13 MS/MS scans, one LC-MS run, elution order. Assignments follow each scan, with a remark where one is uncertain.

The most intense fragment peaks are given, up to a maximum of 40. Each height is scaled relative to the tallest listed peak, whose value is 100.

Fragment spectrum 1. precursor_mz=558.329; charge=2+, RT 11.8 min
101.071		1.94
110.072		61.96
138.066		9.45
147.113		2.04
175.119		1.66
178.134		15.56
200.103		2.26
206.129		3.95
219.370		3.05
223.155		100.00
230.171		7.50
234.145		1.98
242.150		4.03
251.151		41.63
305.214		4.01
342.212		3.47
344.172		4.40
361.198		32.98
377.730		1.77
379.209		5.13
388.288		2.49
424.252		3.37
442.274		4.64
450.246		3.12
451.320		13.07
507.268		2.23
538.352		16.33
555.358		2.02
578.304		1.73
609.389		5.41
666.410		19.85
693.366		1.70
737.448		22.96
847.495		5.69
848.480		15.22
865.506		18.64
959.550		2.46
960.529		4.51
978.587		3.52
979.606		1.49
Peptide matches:
- HIQAGASK(+304.21), 99%
Calculated mass: 1114.6419 Da
Identified fragments: {"101.071": "Q immonium", "110.072": "H immonium", "200.103": "int QA", "223.155": "a2", "242.150": "int IQ", "251.151": "b2", "305.214": "intact tag", "361.198": "b3-H2O", "379.209": "b3", "424.252": "y6-H2O^2", "450.246": "b4", "451.320": "y1", "507.268": "b5", "538.352": "y2", "578.304": "b6", "609.389": "y3", "666.410": "y4", "737.448": "y5", "847.495": "y6-H2O", "848.480": "y6-NH3", "865.506": "y6", "978.587": "y7"}

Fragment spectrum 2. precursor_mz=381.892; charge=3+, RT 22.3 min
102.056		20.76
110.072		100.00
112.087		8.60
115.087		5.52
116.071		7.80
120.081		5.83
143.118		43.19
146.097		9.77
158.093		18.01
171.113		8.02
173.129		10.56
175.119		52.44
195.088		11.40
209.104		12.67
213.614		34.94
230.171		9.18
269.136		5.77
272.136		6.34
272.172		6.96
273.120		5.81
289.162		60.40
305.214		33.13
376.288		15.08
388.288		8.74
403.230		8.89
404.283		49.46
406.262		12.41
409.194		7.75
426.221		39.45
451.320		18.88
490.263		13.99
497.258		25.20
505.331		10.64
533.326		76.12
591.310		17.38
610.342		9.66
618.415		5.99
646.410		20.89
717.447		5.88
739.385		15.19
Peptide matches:
- (+304.21)-VELAHGGR at M+1, 95%
Calculated mass: 1141.6528 Da
Identified fragments: {"102.056": "E immonium", "110.072": "H immonium", "112.087": "R-NH3 immonium", "158.093": "y1-NH3", "175.119": "y1", "195.088": "int HG", "209.104": "int AH", "213.614": "y4^2", "272.136": "y3-NH3", "289.162": "y3", "305.214": "intact tag", "376.288": "a1", "404.283": "b1", "409.194": "y4-NH3", "426.221": "y4", "497.258": "y5", "505.331": "a2", "533.326": "b2", "610.342": "y6", "618.415": "a3", "646.410": "b3", "717.447": "b4", "739.385": "y7"}

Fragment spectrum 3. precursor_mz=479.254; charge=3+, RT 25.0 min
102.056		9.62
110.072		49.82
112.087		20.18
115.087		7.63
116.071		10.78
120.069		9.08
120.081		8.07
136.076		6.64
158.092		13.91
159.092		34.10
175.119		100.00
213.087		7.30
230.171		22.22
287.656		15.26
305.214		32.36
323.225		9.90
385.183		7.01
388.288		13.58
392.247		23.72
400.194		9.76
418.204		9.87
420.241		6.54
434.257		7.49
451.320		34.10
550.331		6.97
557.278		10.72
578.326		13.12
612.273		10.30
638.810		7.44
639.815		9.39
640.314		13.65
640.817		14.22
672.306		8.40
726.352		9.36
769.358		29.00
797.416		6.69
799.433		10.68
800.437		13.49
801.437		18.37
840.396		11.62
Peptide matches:
- (+304.21)-SWAPDRQDR at M+1, 99%
Calculated mass: 1433.7336 Da
Identified fragments: {"112.087": "R-NH3 immonium", "158.092": "y1-NH3", "159.092": "W immonium", "175.119": "y1", "213.087": "int PD", "287.656": "y4^2", "305.214": "intact tag", "385.183": "y6-NH3^2", "392.247": "b1", "400.194": "y3-H2O", "418.204": "y3", "550.331": "a2", "557.278": "y4-NH3", "578.326": "b2", "612.273": "int PDRQD", "672.306": "y5-NH3", "769.358": "y6-NH3", "840.396": "y7-NH3"}

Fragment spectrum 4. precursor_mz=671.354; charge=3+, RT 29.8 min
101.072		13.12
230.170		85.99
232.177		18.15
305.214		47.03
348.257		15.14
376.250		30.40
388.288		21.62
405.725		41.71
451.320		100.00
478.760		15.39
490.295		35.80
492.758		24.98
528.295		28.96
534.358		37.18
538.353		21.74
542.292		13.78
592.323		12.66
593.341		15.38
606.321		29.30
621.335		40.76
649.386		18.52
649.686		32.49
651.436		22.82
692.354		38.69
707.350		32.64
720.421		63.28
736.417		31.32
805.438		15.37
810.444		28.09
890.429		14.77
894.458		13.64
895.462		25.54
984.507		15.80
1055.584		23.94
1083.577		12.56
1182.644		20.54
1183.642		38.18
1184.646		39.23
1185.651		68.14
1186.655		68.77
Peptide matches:
- (+304.21)-RFSDSSVQSDM(+15.99)K(+304.21) at M+1, 99%
Calculated mass: 2010.0337 Da
Identified fragments: {"101.072": "Q immonium", "305.214": "intact tag", "405.725": "b4^2", "451.320": "y1", "492.758": "b6^2", "534.358": "y2-CH4SO", "542.292": "b7^2", "606.321": "b8^2", "649.386": "y3-CH4SO", "649.686": "p-CH4SO^3", "707.350": "b10^2", "736.417": "y4-CH4SO", "810.444": "b4", "984.507": "b6", "1055.584": "a7", "1083.577": "b7"}

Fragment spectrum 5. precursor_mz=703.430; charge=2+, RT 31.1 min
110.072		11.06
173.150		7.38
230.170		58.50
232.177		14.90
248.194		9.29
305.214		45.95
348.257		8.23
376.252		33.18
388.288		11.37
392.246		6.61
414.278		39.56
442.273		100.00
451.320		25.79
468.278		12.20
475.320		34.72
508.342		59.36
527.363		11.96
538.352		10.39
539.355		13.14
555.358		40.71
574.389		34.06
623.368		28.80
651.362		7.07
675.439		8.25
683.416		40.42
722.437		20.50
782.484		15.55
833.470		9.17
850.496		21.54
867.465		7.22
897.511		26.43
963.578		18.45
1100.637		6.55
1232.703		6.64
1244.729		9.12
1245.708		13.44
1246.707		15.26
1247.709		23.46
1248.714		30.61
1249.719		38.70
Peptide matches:
- (+304.21)-HIQVDGK(+304.21) at M+1, 99%
Calculated mass: 1403.8382 Da
Identified fragments: {"110.072": "H immonium", "305.214": "intact tag", "414.278": "a1", "442.273": "b1", "451.320": "y1", "508.342": "y2", "527.363": "a2", "555.358": "b2", "623.368": "y3", "683.416": "b3", "722.437": "y4", "782.484": "b4", "833.470": "y5-NH3", "850.496": "y5", "897.511": "b5", "963.578": "y6"}

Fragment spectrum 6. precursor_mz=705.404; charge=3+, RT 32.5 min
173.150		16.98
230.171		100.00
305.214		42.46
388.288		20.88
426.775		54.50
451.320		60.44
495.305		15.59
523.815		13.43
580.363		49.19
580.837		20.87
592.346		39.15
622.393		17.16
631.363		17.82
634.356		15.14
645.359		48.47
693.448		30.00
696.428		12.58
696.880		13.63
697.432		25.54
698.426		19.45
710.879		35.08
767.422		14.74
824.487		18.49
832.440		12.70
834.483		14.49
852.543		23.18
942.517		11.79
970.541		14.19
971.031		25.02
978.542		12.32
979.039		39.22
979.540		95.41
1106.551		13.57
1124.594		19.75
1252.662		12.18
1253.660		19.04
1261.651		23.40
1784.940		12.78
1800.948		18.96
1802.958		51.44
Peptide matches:
- (+304.21)-K(+304.21)DHGNEMIEK(+304.21) at M+1, 99%
Calculated mass: 2112.1819 Da
Identified fragments: {"305.214": "intact tag", "426.775": "b2^2", "451.320": "y1", "495.305": "b3^2", "523.815": "b4^2", "580.363": "y2", "580.837": "b5^2", "645.359": "b6^2", "693.448": "y3", "710.879": "b7^2", "767.422": "b8^2", "824.487": "y4", "852.543": "b2", "1124.594": "y7", "1261.651": "y8"}

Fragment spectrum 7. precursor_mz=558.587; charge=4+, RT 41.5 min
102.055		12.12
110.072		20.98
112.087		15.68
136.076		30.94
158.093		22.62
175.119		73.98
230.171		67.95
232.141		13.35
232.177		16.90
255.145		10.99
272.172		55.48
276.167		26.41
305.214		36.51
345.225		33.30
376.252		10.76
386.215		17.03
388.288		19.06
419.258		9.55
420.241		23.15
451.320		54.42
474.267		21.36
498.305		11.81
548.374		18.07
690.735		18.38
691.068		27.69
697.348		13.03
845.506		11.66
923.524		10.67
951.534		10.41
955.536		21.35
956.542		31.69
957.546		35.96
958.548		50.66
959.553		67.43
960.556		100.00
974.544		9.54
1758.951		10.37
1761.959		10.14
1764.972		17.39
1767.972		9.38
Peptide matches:
- (+304.21)-K(+304.21)EELSK(+304.21)EELGR at M+1, 99%
Calculated mass: 2229.3150 Da
Identified fragments: {"102.055": "E immonium", "112.087": "R-NH3 immonium", "158.093": "y1-NH3", "175.119": "y1", "232.141": "y2", "305.214": "intact tag", "345.225": "y3", "474.267": "y4", "498.305": "b3^2"}

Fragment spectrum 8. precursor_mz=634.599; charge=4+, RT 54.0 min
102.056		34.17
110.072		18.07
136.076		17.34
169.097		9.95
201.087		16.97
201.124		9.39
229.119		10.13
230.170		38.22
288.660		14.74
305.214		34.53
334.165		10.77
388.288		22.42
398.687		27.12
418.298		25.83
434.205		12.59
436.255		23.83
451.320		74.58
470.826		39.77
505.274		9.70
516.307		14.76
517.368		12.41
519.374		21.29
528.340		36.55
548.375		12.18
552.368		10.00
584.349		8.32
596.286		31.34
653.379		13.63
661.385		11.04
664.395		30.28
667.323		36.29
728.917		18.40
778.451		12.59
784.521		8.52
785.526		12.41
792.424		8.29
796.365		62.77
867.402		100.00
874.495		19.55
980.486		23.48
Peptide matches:
- (+304.21)-MC(+57.02)AEAIVEGSQN(+0.98)GK(+304.21)K(+304.21), 98%
Calculated mass: 2534.3654 Da
Identified fragments: {"102.056": "E immonium", "201.087": "int AE", "201.124": "int VE-CO", "229.119": "int VE", "305.214": "intact tag", "436.255": "b1", "451.320": "y1", "470.826": "y3^2", "528.340": "y4^2", "596.286": "b2", "664.395": "y7^2", "667.323": "b3", "728.917": "y8^2", "778.451": "y9^2", "796.365": "b4", "867.402": "b5", "980.486": "b6"}

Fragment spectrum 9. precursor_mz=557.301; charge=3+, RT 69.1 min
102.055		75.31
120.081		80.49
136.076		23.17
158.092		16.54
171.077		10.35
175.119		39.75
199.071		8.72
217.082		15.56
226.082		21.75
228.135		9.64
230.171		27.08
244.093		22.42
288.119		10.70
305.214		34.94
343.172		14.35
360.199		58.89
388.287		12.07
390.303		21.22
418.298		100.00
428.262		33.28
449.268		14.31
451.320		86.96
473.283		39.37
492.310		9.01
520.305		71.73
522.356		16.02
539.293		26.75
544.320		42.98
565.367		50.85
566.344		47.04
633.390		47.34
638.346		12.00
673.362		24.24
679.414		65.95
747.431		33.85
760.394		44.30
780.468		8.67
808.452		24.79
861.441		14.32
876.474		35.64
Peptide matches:
- (+304.21)-LFNETSEALGGAR at M+1, 99%
Calculated mass: 1667.8803 Da
Identified fragments: {"102.055": "E immonium", "120.081": "F immonium", "158.092": "y1-NH3", "175.119": "y1", "199.071": "int SE-H2O", "217.082": "int SE", "226.082": "int NE-H2O", "228.135": "int LGG", "244.093": "int NE", "288.119": "int SEA", "305.214": "intact tag", "343.172": "y4-NH3", "360.199": "y4", "390.303": "a1", "418.298": "b1", "473.283": "y5", "544.320": "y6", "565.367": "b2", "673.362": "y7", "679.414": "b3", "760.394": "y8", "808.452": "b4", "861.441": "y9"}

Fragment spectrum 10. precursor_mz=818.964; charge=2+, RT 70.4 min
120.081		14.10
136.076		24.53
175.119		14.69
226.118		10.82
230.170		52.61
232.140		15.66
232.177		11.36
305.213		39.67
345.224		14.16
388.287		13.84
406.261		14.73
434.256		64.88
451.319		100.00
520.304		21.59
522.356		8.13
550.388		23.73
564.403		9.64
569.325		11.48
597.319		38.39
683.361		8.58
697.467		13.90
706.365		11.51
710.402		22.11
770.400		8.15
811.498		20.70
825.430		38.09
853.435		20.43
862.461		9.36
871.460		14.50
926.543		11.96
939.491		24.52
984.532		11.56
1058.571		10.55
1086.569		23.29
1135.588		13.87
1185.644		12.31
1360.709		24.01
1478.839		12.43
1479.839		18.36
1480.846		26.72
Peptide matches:
- (+304.21)-EYIDNFVK(+304.21) at M+1, 99%
Calculated mass: 1634.9165 Da
Identified fragments: {"120.081": "F immonium", "136.076": "Y immonium", "305.213": "intact tag", "434.256": "b1", "451.319": "y1", "520.304": "y6^2", "550.388": "y2", "569.325": "a2", "597.319": "b2", "710.402": "b3", "811.498": "y4", "825.430": "b4", "1185.644": "y7-NH3"}

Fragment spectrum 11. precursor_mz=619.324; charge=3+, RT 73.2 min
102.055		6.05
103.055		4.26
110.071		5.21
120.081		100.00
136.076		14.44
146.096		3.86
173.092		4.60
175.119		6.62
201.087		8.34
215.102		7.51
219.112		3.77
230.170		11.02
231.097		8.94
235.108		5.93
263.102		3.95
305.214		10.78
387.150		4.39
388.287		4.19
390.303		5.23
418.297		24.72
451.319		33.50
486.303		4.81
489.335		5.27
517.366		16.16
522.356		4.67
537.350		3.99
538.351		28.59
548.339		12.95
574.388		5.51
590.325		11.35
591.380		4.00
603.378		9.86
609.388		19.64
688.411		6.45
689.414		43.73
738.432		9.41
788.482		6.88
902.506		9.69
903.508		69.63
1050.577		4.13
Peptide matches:
- (+304.21)-LANYMEVDEPTLR at M+1, 45%
Identified fragments: {"102.055": "E immonium", "136.076": "Y immonium", "175.119": "y1", "305.214": "intact tag", "390.303": "a1", "418.297": "b1", "486.303": "y4", "489.335": "b2", "603.378": "b3"}

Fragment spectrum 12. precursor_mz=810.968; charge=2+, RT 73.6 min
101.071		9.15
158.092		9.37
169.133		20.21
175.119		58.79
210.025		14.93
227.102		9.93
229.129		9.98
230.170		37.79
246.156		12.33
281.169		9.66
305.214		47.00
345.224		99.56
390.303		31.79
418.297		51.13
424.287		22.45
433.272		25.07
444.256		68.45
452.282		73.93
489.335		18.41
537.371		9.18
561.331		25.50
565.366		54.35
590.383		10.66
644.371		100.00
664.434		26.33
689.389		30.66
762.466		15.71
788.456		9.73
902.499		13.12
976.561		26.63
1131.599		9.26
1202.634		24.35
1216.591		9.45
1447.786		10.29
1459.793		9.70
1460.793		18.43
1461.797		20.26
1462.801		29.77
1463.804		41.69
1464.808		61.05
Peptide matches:
- (+304.21)-IATTAVDIADVAR at M+1, 99%
Calculated mass: 1618.9215 Da
Identified fragments: {"158.092": "y1-NH3", "175.119": "y1", "229.129": "y2-NH3", "246.156": "y2", "305.214": "intact tag", "345.224": "y3", "390.303": "a1", "418.297": "b1", "489.335": "b2", "590.383": "b3", "644.371": "y6", "762.466": "b5", "976.561": "b7", "1131.599": "y11", "1202.634": "y12"}

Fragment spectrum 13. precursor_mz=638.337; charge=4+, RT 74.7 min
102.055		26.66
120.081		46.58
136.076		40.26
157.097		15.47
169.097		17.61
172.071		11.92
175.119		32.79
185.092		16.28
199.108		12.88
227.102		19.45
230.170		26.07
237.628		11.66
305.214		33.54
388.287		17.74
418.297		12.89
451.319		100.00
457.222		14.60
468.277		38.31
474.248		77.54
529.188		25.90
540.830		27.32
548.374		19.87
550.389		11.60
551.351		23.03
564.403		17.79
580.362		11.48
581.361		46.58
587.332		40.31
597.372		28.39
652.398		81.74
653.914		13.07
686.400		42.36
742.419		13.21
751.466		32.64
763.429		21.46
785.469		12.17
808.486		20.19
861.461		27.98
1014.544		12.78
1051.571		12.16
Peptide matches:
- (+304.21)-YIAVGNEVSPSN(+0.98)GGDVVLPAMR, 85%
- (+304.21)-YIAVGNEVSPSNGGDVVLPAMR at M+1, 5%
Calculated mass: 2549.3120 Da
Identified fragments for the leading candidate: {"102.055": "E immonium", "136.076": "Y immonium", "157.097": "int VG", "169.097": "int PA", "172.071": "int GN", "175.119": "y1", "185.092": "int SP", "237.628": "y4^2", "305.214": "intact tag", "457.222": "y4-NH3", "468.277": "b1", "474.248": "y4", "529.188": "int PSN(+0.98)GGD", "581.361": "b2", "587.332": "y5", "652.398": "b3", "686.400": "y6", "751.466": "b4", "785.469": "y7", "808.486": "b5", "1014.544": "y10", "1051.571": "b7"}

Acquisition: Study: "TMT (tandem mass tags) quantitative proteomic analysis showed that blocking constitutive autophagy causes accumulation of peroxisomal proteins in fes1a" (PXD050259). The biological material was derived from Arabidopsis thaliana. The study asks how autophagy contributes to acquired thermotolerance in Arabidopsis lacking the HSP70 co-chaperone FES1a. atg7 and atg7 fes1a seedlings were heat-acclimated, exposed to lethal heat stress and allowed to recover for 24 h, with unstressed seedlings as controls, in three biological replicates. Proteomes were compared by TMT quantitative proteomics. Recorded for this sample: material: seedlings; medium: MS solid medium. Proteolysis was carried out with trypsin. Run on Q Exactive HF, fragmented with HCD.